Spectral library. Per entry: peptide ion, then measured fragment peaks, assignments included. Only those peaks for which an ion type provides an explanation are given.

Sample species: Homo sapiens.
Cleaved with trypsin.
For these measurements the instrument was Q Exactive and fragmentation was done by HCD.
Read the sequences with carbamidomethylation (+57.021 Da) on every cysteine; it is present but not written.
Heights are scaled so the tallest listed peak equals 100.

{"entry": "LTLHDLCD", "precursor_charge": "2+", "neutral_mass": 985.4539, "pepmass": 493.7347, "Mz": [580.308, 133.043, 294.075, 366.177, 110.071, 693.390, 187.144, 467.223, 659.247, 215.139, 873.377, 562.297, 665.398, 479.262, 276.065, 675.381, 772.329, 290.658, 552.312, 352.198, 526.206, 465.280, 197.128, 855.360, 116.034, 853.421, 437.285, 334.185, 641.233, 281.652], "y": [100.0, 96.7, 47.8, 46.8, 44.1, 38.9, 32.9, 31.4, 20.2, 19.8, 19.6, 19.1, 17.2, 16.9, 16.5, 13.1, 12.3, 12.0, 12.0, 11.9, 10.7, 9.6, 7.7, 7.7, 4.2, 3.6, 3.6, 2.7, 2.6, 2.5], "assignment": ["b5", "immonium C(cam)", "y2", "internal LHD", "immonium H", "b6", "a2", "internal TLHD", "y5", "b2", "y7", "b5-H2O", "a6", "internal LHDL", "y2-H2O", "b6-H2O", "y6", "b5 2+", "a5", "internal TLH", "internal HDLC", "b4", "b2-H2O", "y7-H2O", "y1-H2O", "b7", "a4", "internal TLH-H2O", "y5-H2O", "b5-H2O 2+"]}
Match confidence: almost certain

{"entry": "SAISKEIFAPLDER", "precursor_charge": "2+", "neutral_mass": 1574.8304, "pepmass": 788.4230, "Mz": [1089.555, 847.429, 960.513, 304.161, 216.134, 629.324, 700.361, 1304.682, 616.329, 1217.651, 175.119, 272.160, 598.319, 729.410, 652.847, 359.192, 201.124, 159.076, 458.261, 1071.550, 244.165, 345.177, 779.413, 876.475, 612.296, 487.285, 609.328, 947.514, 198.123, 329.217, 120.080, 131.081, 341.181, 1417.763, 327.165, 1286.669, 709.386, 683.331, 588.333, 112.087, 311.207, 258.145, 240.133, 469.275], "y": [100.0, 90.9, 70.5, 67.9, 43.8, 42.8, 42.2, 38.6, 30.0, 21.2, 15.5, 15.1, 14.0, 11.4, 11.2, 10.8, 10.4, 9.8, 8.9, 8.1, 7.7, 7.0, 6.6, 6.5, 6.0, 5.8, 5.7, 5.7, 5.2, 4.5, 4.2, 4.1, 3.6, 2.3, 2.3, 2.1, 2.1, 2.0, 2.0, 2.0, 1.9, 1.9, 1.8, 1.7], "assignment": ["y9", "y7", "y8", "y2", "internal SK", "y5", "y6", "y11", "b6", "y10", "y1", "b3", "b6-H2O", "b7", "y11 2+", "b4", "internal IS", "b2", "internal ISKE", "y9-H2O", "a3", "internal SKE", "precursor-H2O 2+", "b8", "y5-NH3", "b5", "y10 2+", "b9", "internal SK-H2O", "internal ISK", "immonium F", "a2", "b4-H2O", "y12", "internal SKE-H2O", "y11-H2O", "y12 2+", "y6-NH3", "a6", "immonium R-NH3", "internal ISK-H2O", "internal KE", "internal KE-H2O", "b5-H2O"]}
Match confidence: almost certain

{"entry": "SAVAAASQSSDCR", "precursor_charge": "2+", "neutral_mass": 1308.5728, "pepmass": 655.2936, "Mz": [910.366, 839.329, 981.403, 1052.440, 258.145, 335.149, 624.239, 159.076, 329.182, 752.297, 400.219, 301.150, 382.208, 537.208, 131.081, 171.113, 242.150, 311.171, 1151.508, 372.224, 143.081, 735.271, 892.355, 143.118, 471.256, 175.119, 963.392, 453.245, 230.113, 212.103, 821.319, 240.134, 301.186, 893.345, 822.305, 964.382, 1034.427, 214.118, 450.176, 313.187, 734.287, 115.087, 443.260, 446.682, 517.719, 411.164, 607.213, 318.123, 420.169, 216.098, 558.287, 540.276, 482.201, 606.230, 101.071, 376.653, 432.166, 520.182, 411.659, 230.149], "y": [100.0, 96.3, 83.9, 80.9, 54.9, 51.3, 34.8, 32.2, 24.8, 22.9, 17.4, 16.1, 13.5, 12.6, 12.4, 11.8, 11.8, 11.2, 7.5, 7.2, 6.9, 6.6, 6.5, 6.4, 6.2, 5.9, 5.8, 5.7, 5.3, 5.2, 5.1, 5.0, 4.9, 4.8, 4.8, 4.8, 4.8, 4.4, 4.2, 4.0, 3.4, 3.4, 2.7, 2.2, 2.2, 2.1, 2.1, 2.1, 2.0, 1.9, 1.6, 1.3, 1.2, 1.2, 1.1, 1.0, 1.0, 1.0, 1.0, 1.0], "assignment": ["y8", "y7", "y9", "y10", "b3", "y2", "y5", "b2", "b4", "y6", "b5", "internal AAAS", "b5-H2O", "y4", "a2", "internal AV", "internal AVA", "b4-H2O", "y11", "a5", "internal AA", "y6-NH3", "y8-H2O", "internal AV-CO", "b6", "y1", "y9-H2O", "b6-H2O", "internal AAS", "internal AAS-H2O", "y7-H2O", "b3-H2O", "a4", "y8-NH3", "y7-NH3", "y9-NH3", "y10-H2O", "internal AAA", "y3", "internal AVAA", "y6-H2O", "internal AA-CO", "a6", "y8-H2O 2+", "y10-H2O 2+", "y7-H2O 2+", "y5-NH3", "y2-NH3", "y7 2+", "internal SQ", "b7", "b7-H2O", "y9-H2O 2+", "y5-H2O", "immonium Q", "y6 2+", "y3-H2O", "y4-NH3", "y7-NH3 2+", "a3"]}
Match confidence: almost certain

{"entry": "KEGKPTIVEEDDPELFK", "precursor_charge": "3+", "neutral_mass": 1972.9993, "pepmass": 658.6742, "Mz": [633.359, 129.102, 1121.497, 992.455, 1220.567, 294.181, 863.413, 147.113, 754.446, 120.081, 227.103, 748.387, 443.261, 340.186, 407.265, 240.134, 201.123, 130.086, 1103.486, 853.513, 671.330, 368.721, 229.118, 102.055, 199.108, 185.165, 641.365, 784.374, 377.727, 974.445, 186.124, 623.351, 923.459, 1531.747, 317.183, 427.261, 181.097, 487.255, 1341.654, 652.995, 171.112, 276.170, 258.145, 315.166, 213.160, 832.407, 737.425, 982.554, 101.108, 342.129, 766.377, 297.155, 914.452, 369.217], "y": [100.0, 95.2, 56.3, 36.5, 27.6, 27.0, 24.7, 21.0, 20.8, 18.1, 16.1, 14.9, 14.5, 13.5, 13.2, 11.5, 11.4, 11.4, 11.3, 10.8, 10.4, 9.6, 9.5, 9.2, 8.5, 8.4, 8.2, 7.6, 7.1, 6.9, 6.9, 6.5, 5.6, 5.0, 4.9, 4.8, 4.7, 4.6, 4.5, 4.3, 4.3, 4.1, 4.0, 3.9, 3.9, 3.7, 3.7, 3.6, 3.5, 3.5, 3.5, 3.4, 3.4, 3.4], "assignment": ["y5", "y1-H2O", "y9", "y8", "y10", "y2", "y7", "y1", "b7", "immonium F", "internal PE", "y6", "b4", "internal PEL", "y3", "b2-H2O", "internal VE-CO", "y1-NH3", "y9-H2O", "b8", "b12 2+", "b7-H2O 2+", "internal VE", "immonium E", "internal PT", "internal IV-CO", "b6", "b14 2+", "b7 2+", "y8-H2O", "internal GK", "b6-H2O", "y16 2+", "y13", "y5 2+", "b8 2+", "internal PT-H2O", "internal PELF", "b12", "precursor-NH3 3+", "internal PT-CO", "y2-H2O", "b2", "b3", "internal IV", "b15-NH3 2+", "b7-NH3", "b9", "a1", "internal DPE", "y13 2+", "b3-H2O", "b16 2+", "b7-NH3 2+"]}
Match confidence: almost certain